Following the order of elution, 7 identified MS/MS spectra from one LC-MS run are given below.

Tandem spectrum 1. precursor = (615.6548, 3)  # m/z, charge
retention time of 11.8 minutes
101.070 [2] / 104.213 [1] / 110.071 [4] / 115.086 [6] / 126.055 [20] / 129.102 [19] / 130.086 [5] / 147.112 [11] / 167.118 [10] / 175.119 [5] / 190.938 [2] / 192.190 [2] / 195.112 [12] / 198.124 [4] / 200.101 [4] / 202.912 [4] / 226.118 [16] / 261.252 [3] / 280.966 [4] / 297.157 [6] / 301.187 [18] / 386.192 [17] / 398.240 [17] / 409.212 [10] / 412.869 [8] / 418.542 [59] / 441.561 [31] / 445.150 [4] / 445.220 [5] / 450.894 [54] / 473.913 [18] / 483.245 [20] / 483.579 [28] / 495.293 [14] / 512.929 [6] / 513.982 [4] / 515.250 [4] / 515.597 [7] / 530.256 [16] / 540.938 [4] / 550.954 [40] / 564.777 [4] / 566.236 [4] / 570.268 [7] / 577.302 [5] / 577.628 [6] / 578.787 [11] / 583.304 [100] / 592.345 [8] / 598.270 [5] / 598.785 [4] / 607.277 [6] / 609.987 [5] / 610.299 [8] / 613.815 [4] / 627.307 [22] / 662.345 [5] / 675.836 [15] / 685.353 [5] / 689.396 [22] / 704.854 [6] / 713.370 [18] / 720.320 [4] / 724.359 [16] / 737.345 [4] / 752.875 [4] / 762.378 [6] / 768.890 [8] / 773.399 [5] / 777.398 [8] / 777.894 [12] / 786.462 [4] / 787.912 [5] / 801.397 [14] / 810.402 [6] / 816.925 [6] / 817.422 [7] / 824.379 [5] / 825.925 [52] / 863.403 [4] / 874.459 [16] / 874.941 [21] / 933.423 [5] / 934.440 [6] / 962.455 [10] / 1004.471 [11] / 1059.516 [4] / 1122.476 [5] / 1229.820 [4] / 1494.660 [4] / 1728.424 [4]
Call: PPPQGGNQSHRPPPPPGK
Chance of being right: 0.99
Close rivals: none found
Mods: none | Formula: C81H125N27O23 | Matched intensity: 47%
Identified fragments: y17+++ = 583.30; y16++ = 825.93; y16+++ = 550.95; b12++ = 627.31; y7+ = 689.40; y1-H2O+ = 129.10; y3+ = 301.19; y14++ = 713.37; y4+ = 398.24; y17++ = 874.46; b14++ = 724.36; b13++ = 675.84; y5+ = 495.29; b2+ = 195.11; y15++ isotope = 777.89; b11++ = 578.79; y1+ = 147.11; a2+ = 167.12; y15++ = 777.40; y15-NH3++ = 768.89; y6+ = 592.35; y16-NH3++ = 817.42; b11-NH3++ = 570.27; y16-H2O++ = 816.93; y14-NH3++ = 704.85; precursor-NH3+++ = 609.99; y1-NH3+ = 130.09; immonium H = 110.07; b9+ = 863.40; immonium Q = 101.07

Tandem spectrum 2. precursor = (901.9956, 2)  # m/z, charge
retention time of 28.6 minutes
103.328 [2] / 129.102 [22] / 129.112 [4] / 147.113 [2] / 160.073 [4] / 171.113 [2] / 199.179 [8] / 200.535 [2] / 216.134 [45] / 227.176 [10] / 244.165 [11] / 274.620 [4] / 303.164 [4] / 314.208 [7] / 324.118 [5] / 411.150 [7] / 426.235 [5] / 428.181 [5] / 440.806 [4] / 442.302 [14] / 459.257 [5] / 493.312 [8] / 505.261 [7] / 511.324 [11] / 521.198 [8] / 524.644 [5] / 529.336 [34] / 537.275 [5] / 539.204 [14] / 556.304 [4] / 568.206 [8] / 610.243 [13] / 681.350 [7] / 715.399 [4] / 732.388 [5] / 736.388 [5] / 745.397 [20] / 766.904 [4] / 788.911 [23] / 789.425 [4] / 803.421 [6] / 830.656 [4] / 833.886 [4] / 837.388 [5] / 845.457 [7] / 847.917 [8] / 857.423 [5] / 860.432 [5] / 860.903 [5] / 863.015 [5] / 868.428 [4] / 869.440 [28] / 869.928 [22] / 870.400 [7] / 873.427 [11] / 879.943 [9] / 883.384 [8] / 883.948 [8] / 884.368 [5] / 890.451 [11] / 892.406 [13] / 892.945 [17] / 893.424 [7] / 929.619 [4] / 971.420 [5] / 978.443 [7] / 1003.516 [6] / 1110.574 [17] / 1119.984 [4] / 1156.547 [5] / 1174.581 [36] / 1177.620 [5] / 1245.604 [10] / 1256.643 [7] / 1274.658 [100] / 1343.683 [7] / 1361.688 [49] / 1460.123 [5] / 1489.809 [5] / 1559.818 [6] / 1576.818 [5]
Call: LLSKSPSSLSANISSSPK
Chance of being right: 0.99
Close rivals: none found
Mods: none | Formula: C77H135N21O28 | Matched intensity: 53%
Identified fragments: y13+ = 1274.66; y14+ = 1361.69; internal SK = 216.13; b5+ = 529.34; y16++ = 788.91; y1-H2O+ = 129.10; y15++ = 745.40; b4+ = 442.30; y9-NH3+ = 873.43; y2+ = 244.17; b5-H2O+ = 511.32; y9+ = 890.45; b2+ = 227.18; a2+ = 199.18; y5+ = 505.26; y14-H2O+ = 1343.68; y17++ = 845.46; b3+ = 314.21; y14++ = 681.35; y13-H2O+ = 1256.64; y8+ = 803.42; b16+ = 1559.82; y16+ = 1576.82; y15-H2O++ = 736.39; y7+ = 732.39; y11-NH3++ = 537.28; internal SKS = 303.16; y1+ = 147.11

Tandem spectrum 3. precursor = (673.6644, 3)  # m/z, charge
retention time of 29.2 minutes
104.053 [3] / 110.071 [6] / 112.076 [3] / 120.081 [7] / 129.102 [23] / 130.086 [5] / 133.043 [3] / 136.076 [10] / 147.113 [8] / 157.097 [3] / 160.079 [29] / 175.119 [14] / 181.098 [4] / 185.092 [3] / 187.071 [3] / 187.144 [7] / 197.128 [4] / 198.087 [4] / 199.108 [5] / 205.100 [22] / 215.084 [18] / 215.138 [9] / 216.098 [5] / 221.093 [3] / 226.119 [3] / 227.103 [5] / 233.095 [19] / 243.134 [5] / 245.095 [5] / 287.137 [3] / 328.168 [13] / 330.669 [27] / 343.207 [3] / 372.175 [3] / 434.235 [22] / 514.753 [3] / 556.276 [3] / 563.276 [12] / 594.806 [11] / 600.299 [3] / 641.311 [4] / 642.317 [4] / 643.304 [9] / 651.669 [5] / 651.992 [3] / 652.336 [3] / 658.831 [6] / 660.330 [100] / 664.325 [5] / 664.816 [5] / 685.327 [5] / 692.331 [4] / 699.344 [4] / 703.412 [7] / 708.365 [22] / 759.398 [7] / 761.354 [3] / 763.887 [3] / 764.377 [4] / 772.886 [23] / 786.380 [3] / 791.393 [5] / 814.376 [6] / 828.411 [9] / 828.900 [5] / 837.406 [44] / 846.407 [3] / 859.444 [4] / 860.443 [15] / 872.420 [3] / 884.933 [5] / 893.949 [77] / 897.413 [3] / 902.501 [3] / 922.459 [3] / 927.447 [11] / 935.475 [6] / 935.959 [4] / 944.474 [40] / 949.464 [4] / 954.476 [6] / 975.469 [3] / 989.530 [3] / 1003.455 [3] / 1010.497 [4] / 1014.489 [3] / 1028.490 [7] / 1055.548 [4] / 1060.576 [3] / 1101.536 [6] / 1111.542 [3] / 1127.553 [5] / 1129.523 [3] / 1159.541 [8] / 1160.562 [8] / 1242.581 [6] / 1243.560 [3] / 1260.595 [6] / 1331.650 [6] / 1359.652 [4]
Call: MTLEEVRGQDTVPESTAR
Chance of being right: 0.99
Close rivals: none found
Mods: none | Formula: C82H139N25O32S | Matched intensity: 66%
Identified fragments: y6+ = 660.33; y16++ = 893.95; y15++ = 837.41; y17++ = 944.47; y6++ = 330.67; y14++ = 772.89; y13++ = 708.37; y4+ = 434.24; a2+ = 205.10; b2+ = 233.10; b2-H2O+ = 215.08; y8+ = 860.44; y1+ = 175.12; b3-H2O+ = 328.17; y5+ = 563.28; y6-NH3+ = 643.30; internal TL = 215.14; y11+ = 1160.56; b10+ = 1159.54; y7+ = 759.40; internal TL-CO = 187.14; b11+ = 1260.60; b11-H2O+ = 1242.58; y17-H2O++ = 935.48; y12++ = 658.83; internal PE = 227.10; internal PE-CO = 199.11; y15-NH3++ = 828.90; b6-H2O+ = 685.33; internal LE = 243.13; b12+ = 1359.65; y14-NH3++ = 764.38; y6-H2O+ = 642.32; y17-NH3++ = 935.96; internal VP = 197.13; y9+ = 975.47; b11-NH3+ = 1243.56; immonium M = 104.05; y14-H2O++ = 763.89; internal LEE = 372.18

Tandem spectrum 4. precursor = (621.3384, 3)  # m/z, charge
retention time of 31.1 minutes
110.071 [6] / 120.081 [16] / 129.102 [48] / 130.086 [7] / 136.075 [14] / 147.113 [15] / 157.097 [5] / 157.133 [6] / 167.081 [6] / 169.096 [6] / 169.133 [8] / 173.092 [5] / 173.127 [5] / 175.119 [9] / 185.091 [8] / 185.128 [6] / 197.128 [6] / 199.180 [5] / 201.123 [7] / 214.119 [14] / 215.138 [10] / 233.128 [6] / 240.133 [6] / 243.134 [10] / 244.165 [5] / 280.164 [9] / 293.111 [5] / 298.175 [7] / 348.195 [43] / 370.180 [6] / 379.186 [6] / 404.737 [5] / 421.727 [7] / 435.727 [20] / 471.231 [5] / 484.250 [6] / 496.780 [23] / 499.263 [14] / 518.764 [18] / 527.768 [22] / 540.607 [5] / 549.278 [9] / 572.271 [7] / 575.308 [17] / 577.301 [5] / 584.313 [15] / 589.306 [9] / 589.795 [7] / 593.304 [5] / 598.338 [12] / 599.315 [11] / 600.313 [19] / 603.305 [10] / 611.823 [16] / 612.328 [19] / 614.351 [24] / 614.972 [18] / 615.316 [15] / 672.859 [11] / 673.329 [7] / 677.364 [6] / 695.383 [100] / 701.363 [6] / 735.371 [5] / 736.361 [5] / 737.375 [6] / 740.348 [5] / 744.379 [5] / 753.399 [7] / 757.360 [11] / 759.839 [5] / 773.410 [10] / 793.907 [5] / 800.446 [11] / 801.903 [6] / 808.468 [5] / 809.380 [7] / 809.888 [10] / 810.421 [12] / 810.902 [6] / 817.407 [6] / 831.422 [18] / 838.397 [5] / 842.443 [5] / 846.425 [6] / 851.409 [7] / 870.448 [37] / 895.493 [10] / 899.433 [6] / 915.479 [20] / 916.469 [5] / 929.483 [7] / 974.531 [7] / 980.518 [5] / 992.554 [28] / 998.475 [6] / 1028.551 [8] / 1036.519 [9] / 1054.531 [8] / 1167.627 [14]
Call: KEGHFSALPSLPVGSHAK
Chance of being right: 0.90
Close rivals: none found
Mods: none | Formula: C84H132N24O24 | Matched intensity: 54%
Identified fragments: y7+ = 695.38; y1-H2O+ = 129.10; y7++ = 348.20; b8+ = 870.45; y10+ = 992.55; y10++ = 496.78; b10++ = 527.77; b8++ = 435.73; b10-H2O++ = 518.76; b11-H2O++ = 575.31; immonium F = 120.08; b11++ = 584.31; y1+ = 147.11; y5+ = 499.26; b11+ = 1167.63; y6+ = 598.34; b7+ = 757.36; y9+ = 895.49; internal PVGSHA = 549.28; internal LPS-H2O = 280.16; b10-H2O+ = 1036.52; internal PV-CO = 169.13; b10+ = 1054.53; internal PS = 185.09; y10-H2O+ = 974.53; y2-NH3+ = 201.12; y1-NH3+ = 130.09; internal LPS = 298.18; b7++ = 379.19; internal AL = 185.13; b9++ = 484.25; b7-H2O++ = 370.18; internal PV = 197.13; immonium H = 110.07; internal AL-CO = 157.13; b2-H2O+ = 240.13; internal PS-H2O = 167.08; internal VG = 157.10; y8+ = 808.47; y8++ = 404.74

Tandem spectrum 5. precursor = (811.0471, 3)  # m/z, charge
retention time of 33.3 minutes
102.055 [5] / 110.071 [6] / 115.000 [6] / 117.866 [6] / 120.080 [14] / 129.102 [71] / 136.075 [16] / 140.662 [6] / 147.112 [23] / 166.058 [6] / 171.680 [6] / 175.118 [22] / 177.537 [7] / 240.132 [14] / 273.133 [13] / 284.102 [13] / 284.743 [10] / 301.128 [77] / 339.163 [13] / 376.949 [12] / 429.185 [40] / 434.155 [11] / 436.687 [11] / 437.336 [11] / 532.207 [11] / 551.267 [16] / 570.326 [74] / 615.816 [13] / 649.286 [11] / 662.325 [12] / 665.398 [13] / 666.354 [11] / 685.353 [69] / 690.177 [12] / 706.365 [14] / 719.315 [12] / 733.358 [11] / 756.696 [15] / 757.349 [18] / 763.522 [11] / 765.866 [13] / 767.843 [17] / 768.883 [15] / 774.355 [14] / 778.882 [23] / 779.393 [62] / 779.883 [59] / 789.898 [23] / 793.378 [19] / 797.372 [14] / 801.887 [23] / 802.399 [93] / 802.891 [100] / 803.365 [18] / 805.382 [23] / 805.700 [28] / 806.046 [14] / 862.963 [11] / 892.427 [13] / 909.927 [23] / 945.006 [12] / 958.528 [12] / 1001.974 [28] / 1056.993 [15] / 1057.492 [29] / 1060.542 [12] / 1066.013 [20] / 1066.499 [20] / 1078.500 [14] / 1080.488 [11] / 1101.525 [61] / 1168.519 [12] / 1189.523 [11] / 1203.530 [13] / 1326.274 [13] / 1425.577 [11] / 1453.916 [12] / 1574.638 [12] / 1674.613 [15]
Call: YHQWEESLEKPQQVC(cam)WQR
Chance of being right: 0.90
Close rivals: none found
Mods: carbamidomethylation on C15 | Formula: C108H155N31O32S | Matched intensity: 27%
Identified fragments: b2+ = 301.13; y8+ = 1101.53; y12++ = 779.88; b3+ = 429.19; y16-NH3++ = 1057.49; y15++ = 1001.97; precursor-NH3+++ = 805.38; y1+ = 175.12; y16++ = 1066.01; y8++ = 551.27; immonium Y = 136.08; y16-H2O++ = 1056.99; a2+ = 273.13; y4+ = 649.29; internal WEES = 532.21; immonium H = 110.07; immonium E = 102.06

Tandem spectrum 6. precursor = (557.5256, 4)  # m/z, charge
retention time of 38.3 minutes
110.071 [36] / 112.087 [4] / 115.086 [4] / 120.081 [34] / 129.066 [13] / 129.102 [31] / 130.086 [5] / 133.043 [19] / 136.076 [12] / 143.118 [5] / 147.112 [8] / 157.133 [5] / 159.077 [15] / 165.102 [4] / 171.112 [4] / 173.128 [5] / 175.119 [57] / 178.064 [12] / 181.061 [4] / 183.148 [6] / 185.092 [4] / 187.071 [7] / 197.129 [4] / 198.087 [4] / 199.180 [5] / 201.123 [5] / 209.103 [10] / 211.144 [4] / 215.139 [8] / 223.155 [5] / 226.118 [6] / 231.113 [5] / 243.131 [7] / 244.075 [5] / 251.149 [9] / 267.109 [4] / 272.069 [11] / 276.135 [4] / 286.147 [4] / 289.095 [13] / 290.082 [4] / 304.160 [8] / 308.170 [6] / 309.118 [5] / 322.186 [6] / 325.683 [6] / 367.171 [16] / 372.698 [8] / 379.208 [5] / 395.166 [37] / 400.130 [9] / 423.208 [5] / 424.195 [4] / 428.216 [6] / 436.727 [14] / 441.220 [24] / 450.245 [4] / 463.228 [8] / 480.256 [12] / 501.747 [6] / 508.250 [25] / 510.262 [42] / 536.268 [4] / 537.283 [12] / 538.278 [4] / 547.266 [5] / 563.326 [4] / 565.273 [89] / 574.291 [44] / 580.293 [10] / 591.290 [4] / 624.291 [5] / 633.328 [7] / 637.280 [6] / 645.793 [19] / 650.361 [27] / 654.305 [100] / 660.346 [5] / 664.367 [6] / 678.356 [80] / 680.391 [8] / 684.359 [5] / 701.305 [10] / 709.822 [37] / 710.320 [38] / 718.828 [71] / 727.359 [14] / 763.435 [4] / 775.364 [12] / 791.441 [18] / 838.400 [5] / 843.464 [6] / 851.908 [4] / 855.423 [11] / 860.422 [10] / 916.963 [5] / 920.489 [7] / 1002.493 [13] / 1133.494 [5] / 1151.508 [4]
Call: DAAHLGLLEC(cam)QFQFRHER
Chance of being right: 0.99
Close rivals: none found
Mods: carbamidomethylation on C10 | Formula: C97H147N31O28S | Matched intensity: 80%
Identified fragments: y9++ = 654.31; b6+ = 565.27; b7+ = 678.36; y10++ = 718.83; y1+ = 175.12; y8++ = 574.29; y7++ = 510.26; y10-NH3++ = 710.32; y10-H2O++ = 709.82; b4+ = 395.17; immonium H = 110.07; immonium F = 120.08; a7+ = 650.36; b5+ = 508.25; y3+ = 441.22; y9-NH3++ = 645.79; immonium C(cam) = 133.04; b8+ = 791.44; a4+ = 367.17; a2+ = 159.08; y6++ = 436.73; y5-NH3+ = 727.36; internal C(cam)Q = 289.10; y7-NH3+ = 1002.49; a5+ = 480.26; y11++ = 775.36; internal EC(cam)-H2O = 272.07; y6-NH3+ = 855.42; internal AH = 209.10; y4-NH3+ = 580.29; y13++ = 860.42; internal HL = 251.15; y5++ = 372.70; internal LE-CO = 215.14; y2+ = 304.16; b2+ = 187.07; b9+ = 920.49; internal LE = 243.13; internal HLG = 308.17; y7-NH3++ = 501.75; y6-NH3++ = 428.22; internal AHL = 322.19; y14++ = 916.96; b7-H2O+ = 660.35; internal AHLG = 379.21; y3-H2O+ = 423.21; b6-H2O+ = 547.27; internal HL-CO = 223.16; internal LG-CO = 143.12; y3-NH3+ = 424.20; immonium R-NH3 = 112.09; y13-NH3++ = 851.91; internal EC(cam) = 290.08; internal HE = 267.11; internal LG = 171.11; b4++ = 198.09; internal QF = 276.14

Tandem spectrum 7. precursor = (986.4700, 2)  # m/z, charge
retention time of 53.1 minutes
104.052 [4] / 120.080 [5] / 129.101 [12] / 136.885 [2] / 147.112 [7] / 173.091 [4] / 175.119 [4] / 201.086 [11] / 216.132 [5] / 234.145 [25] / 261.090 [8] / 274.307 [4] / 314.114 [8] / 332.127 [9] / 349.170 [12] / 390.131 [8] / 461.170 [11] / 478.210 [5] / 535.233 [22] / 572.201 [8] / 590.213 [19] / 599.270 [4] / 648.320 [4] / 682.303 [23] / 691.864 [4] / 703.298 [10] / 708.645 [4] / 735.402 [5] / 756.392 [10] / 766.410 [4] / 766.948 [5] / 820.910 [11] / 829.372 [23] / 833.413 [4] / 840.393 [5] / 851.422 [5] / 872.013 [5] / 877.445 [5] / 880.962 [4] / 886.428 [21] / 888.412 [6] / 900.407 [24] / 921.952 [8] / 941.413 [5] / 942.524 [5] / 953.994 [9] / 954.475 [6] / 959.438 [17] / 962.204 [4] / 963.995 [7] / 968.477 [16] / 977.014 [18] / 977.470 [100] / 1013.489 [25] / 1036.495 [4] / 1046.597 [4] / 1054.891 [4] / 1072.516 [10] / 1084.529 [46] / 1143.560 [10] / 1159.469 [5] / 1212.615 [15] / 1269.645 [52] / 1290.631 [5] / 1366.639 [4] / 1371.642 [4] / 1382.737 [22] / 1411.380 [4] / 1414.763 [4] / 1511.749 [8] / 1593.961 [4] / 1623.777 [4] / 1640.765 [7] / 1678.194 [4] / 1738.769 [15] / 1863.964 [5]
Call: EAMEELGKALAFFGEDSK
Chance of being right: 0.99
Close rivals: none found
Mods: none | Formula: C87H134N20O30S | Matched intensity: 78%
Identified fragments: precursor-H2O++ = 977.47; y12+ = 1269.65; y10+ = 1084.53; y9+ = 1013.49; y2+ = 234.15; y8+ = 900.41; y7+ = 829.37; y6+ = 682.30; y13+ = 1382.74; y5+ = 535.23; y16++ = 886.43; b5+ = 590.21; b9+ = 959.44; y11+ = 1212.62; b16+ = 1738.77; y1-H2O+ = 129.10; y3+ = 349.17; y15++ = 820.91; b2+ = 201.09; b4+ = 461.17; b11+ = 1143.56; y14++ = 756.39; b6+ = 703.30; b10+ = 1072.52; b3+ = 332.13; internal ME = 261.09; internal MEE = 390.13; y14+ = 1511.75; b3-H2O+ = 314.11; b5-H2O+ = 572.20; y17++ = 921.95; y1+ = 147.11; b8+ = 888.41; y2-H2O+ = 216.13; b12+ = 1290.63; immonium F = 120.08; y4+ = 478.21; b15+ = 1623.78; immonium M = 104.05; y13++ = 691.86; a2+ = 173.09

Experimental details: Recorded for this sample: run type: standard. For these spectra the fragmentation method was HCD. The sample consists of synthetic peptides.